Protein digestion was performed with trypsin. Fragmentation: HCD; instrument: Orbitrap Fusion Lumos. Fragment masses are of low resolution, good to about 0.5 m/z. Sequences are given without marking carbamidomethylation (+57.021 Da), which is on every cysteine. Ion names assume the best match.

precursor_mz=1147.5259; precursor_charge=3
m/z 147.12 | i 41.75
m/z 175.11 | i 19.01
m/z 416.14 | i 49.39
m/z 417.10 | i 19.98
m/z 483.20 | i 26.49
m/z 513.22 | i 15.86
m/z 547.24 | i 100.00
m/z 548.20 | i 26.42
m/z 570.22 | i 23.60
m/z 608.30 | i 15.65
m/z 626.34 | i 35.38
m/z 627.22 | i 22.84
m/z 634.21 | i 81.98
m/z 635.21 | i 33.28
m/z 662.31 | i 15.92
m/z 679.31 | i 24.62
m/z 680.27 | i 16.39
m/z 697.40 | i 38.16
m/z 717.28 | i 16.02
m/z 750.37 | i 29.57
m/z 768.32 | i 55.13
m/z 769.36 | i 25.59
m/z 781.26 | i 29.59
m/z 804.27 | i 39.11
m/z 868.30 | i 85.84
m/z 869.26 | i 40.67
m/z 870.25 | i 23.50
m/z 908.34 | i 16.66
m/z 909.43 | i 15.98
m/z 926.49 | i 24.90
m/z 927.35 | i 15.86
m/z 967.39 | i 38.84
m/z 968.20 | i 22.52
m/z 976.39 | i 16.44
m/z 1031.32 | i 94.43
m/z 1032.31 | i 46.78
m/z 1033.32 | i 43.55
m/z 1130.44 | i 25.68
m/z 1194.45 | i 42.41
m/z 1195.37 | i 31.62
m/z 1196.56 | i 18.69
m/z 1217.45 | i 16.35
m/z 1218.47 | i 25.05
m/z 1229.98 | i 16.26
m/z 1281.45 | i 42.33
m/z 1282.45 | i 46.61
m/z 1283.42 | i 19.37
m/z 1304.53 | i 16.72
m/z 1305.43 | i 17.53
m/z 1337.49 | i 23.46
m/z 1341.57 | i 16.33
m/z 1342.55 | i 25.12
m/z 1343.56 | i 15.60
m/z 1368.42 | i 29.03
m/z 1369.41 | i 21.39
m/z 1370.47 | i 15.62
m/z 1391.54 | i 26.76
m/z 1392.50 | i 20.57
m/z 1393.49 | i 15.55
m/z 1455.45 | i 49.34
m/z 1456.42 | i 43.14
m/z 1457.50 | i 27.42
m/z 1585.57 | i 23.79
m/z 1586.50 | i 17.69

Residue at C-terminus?
Arginine, i.e. R.

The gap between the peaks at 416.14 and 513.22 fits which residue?
The separation is 97.08, consistent with proline (P) at residue mass 97.05.

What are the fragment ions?
y1 = 175.11, b4 = 416.14, b5 = 513.22, y5 = 547.24, y5 isotope = 548.20, b6-H2O = 608.30, b6 = 626.34, y6 = 634.21, y6 isotope = 635.21, b7-H2O = 679.31, b7 = 697.40, b8-H2O = 750.37, b8 = 768.32, b8 isotope = 769.36, y7 = 781.26, y8 = 868.30, y8 isotope = 869.26, b10-H2O = 908.34, b10 = 926.49, b10 isotope = 927.35, y9 = 1031.32, y9 isotope = 1032.31, y10 = 1194.45, y10 isotope = 1195.37, y22++ = 1229.98, y11 = 1281.45, y25++ = 1337.49, b14 = 1341.57, y12 = 1368.42, y12 isotope = 1369.41, y13 = 1455.45, y13 isotope = 1456.42

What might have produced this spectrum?
VSQTPIAAGTGPNFSLSDLESSSYYSM(+15.99)SPGAM(+15.99)R
Estimated confidence: firm
Lower-ranked matches: -

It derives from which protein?
Nuclear factor 1 A-type (Nfia, Q02780), residues 254 to 286.

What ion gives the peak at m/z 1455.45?
That's y13 at m/z 1455.45, in other words the last 13 residues (SSSYYSMSPGAMR), charge 1+.

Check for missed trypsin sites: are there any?
Zero missed sites.

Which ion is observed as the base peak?
The ion y5 gives the peak at m/z 547.24; it corresponds to the last 5 residues (PGAMR), charge 1+.